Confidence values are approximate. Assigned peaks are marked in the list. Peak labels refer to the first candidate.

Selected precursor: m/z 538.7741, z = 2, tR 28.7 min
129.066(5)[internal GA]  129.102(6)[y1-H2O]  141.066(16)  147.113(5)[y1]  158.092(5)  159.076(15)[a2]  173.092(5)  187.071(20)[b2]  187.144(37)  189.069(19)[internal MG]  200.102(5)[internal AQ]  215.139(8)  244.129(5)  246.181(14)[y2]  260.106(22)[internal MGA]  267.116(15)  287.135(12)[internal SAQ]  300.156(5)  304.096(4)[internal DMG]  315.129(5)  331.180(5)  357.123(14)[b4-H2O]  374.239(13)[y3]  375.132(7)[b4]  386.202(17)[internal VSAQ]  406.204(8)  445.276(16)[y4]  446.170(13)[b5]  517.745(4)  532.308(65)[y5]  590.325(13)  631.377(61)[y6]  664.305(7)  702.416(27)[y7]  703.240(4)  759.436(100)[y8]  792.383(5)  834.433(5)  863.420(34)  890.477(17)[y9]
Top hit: ADMGAVSAQVK 0.99
Theoretical neutral mass: 1075.5332 Da
Error: +0.4 ppm
Explained intensity: 72%
Precursor neutral mass: 1075.534 Da
Order taken from the database: A1-D2

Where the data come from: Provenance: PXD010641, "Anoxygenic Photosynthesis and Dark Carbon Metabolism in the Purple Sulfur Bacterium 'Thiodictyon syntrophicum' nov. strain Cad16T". Taxonomy: Candidatus Thiodictyon syntrophicum str. Cad16. Purple sulfur bacterium str. Cad16T cultures were incubated in dialysis bags in the Lake Cadagno chemocline for three months. Samples were taken during day (light) and night (dark) to compare the proteome by label-free quantitative proteomics. Conditions of this sample: strain: Cad16T; genome: GCA_002813775.1; material: cells from in situ dialysis bag culture; medium: autotrophic Pfennig's medium II; setting: Lake Cadagno chemocline, in situ. The protease here was trypsin. Fragmentation was carried out by HCD, with Q Exactive as the instrument.